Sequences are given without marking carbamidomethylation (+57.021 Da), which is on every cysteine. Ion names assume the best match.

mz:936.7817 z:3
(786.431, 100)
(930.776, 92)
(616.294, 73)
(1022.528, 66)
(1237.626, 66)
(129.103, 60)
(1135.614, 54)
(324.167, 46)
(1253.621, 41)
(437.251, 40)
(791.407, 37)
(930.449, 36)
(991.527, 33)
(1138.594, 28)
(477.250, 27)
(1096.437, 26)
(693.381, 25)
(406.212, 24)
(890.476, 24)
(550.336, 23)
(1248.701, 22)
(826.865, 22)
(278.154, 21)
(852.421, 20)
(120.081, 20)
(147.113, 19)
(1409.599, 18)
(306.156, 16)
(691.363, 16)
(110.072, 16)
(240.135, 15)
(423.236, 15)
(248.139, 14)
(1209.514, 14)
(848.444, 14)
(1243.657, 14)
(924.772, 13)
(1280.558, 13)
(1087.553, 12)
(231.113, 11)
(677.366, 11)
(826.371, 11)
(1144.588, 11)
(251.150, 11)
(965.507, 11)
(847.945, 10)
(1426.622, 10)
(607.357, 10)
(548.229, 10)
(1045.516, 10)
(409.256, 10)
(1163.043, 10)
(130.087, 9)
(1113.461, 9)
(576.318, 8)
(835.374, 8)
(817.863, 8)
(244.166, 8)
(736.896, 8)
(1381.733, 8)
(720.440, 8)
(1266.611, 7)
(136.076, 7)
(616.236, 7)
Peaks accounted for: y1+ +K 147.11 | y2+ +M 278.15 | y4+ +GA 406.21 | y5+ +A 477.25 | y6+ +V 576.32 | y7+ +T 677.37 | y8+ +N 791.41 | y9+ +V 890.48 | y10+ +T 991.53 | y11+ +F 1138.59 | y12+ +D 1253.62 | y13++ +K 691.36 | y16++ +LAE 847.95 | y20++ 1087.55 | y23++ +DQD 1266.61 | b9+ 1113.46 | b12+ +LAE 1426.62 | b14++ +KD 835.37 | y1-H2O+ 129.10 | y1-NH3+ 130.09 | b5-H2O+ 616.24 | b9-NH3+ 1096.44 | b9-H2O++ 548.23 | b10-NH3+ 1209.51 | b11-NH3+ 1280.56 | b12-NH3+ 1409.60 | b14-H2O++ 826.37 | b14-NH3++ 826.87 | a2+ 248.14 | precursor-H2O+++ 930.45 | precursor-NH3+++ 930.78 | immonium H 110.07 | immonium F 120.08 | y16++ 13C 848.44
Peptide: QFDQDHNLDLAEKDFTVNTVAGAMK via the M+1 peak [90%]
Molecular formula: C121H187N33O42S | Calculated monoisotopic mass: 2806.3232 Da | Protein match: Rho GTPase-activating protein 35 (ARHGAP35, Q9NRY4) | Location: 1298-1322 | Observed mass: 2807.323 Da (M+1 peak) | Order taken from the database: Q1-F2, D3-D5, H6-D9, L10-E12, G22-A23

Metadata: The biological material was derived from Homo sapiens. Sample conditions: material: kidney tissue; method: LC-MS/MS, Q Exactive HF. Proteolytic enzyme: trypsin. Fragmentation mode: HCD.